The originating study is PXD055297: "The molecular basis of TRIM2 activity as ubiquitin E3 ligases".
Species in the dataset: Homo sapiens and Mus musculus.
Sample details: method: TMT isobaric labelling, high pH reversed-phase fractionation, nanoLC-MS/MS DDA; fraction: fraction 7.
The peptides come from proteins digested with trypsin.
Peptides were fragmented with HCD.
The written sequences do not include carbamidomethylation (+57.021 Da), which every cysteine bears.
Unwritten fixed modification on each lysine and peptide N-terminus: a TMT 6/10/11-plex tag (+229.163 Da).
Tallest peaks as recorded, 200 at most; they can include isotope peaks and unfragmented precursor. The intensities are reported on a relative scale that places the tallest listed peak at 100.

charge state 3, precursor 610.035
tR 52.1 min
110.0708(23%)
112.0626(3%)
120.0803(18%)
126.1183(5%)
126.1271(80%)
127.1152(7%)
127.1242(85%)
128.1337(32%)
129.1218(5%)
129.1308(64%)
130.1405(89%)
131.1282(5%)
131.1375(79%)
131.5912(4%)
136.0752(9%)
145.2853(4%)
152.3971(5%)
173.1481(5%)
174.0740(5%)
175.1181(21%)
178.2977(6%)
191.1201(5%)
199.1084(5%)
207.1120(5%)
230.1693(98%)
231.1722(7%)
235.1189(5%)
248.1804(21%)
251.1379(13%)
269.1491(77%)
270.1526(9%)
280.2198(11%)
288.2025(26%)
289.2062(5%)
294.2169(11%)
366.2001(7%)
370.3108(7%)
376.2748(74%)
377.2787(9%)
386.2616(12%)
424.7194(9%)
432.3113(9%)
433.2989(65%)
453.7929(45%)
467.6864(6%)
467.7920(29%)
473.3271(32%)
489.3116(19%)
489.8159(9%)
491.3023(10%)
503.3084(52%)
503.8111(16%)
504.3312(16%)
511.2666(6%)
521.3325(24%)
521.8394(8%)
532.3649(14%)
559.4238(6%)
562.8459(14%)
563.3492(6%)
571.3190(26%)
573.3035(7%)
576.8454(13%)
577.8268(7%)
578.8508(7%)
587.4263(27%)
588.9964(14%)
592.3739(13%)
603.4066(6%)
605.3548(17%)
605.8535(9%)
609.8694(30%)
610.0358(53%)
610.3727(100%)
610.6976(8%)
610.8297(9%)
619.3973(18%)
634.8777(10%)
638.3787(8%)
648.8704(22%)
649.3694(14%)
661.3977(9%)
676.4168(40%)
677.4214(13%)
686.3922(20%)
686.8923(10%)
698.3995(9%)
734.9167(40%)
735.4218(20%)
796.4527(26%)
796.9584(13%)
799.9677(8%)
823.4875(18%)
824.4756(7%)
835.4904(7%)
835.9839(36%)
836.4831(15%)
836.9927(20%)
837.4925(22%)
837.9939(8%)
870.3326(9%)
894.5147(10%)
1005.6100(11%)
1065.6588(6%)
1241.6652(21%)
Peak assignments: 376.2748 -> y1 +K, 433.2989 -> y2 +G, 532.3649 -> y3 +V, 619.3973 -> y4 +S, 676.4168 -> y5 +G, 823.4875 -> y6 +F, 894.5147 -> y7 +A, 1241.6652 -> y10 +PSY, 587.4263 -> b1 +K, 294.2169 -> b1^2, 386.2616 -> b3^2 +PS, 467.7920 -> b4^2 +Y, 1005.6100 -> b5 +A, 503.3084 -> b5^2, 576.8454 -> b6^2 +F, 605.3548 -> b7^2 +G, 648.8704 -> b8^2 +S, 698.3995 -> b9^2 +V, 610.0358 -> parent^3, 120.0803 -> F immonium, 136.0752 -> Y immonium, 230.1693 -> tag ion, 126.1183 -> tag reporter, 126.1271 -> tag reporter, 127.1242 -> tag reporter, 128.1337 -> tag reporter, 129.1308 -> tag reporter, 130.1405 -> tag reporter, 131.1375 -> tag reporter, 231.1722 -> tag ion iso1, 377.2787 -> y1 iso1, 503.8111 -> b5^2 iso1, 605.8535 -> b7^2 iso1, 610.3727 -> parent^3 iso1, 649.3694 -> b8^2 iso1, 677.4214 -> y5 iso1
Assignment: KPSYAFGSVGK
Estimated confidence: 99%
Monoisotopic mass: 1827.0863 Da; Explained intensity: 57%; Bonds covered: 9 of 10; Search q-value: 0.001; Measured neutral mass: 1827.083 Da; Cleavage: one end was not made by the enzyme; Order not shown by the fragments: P2-S3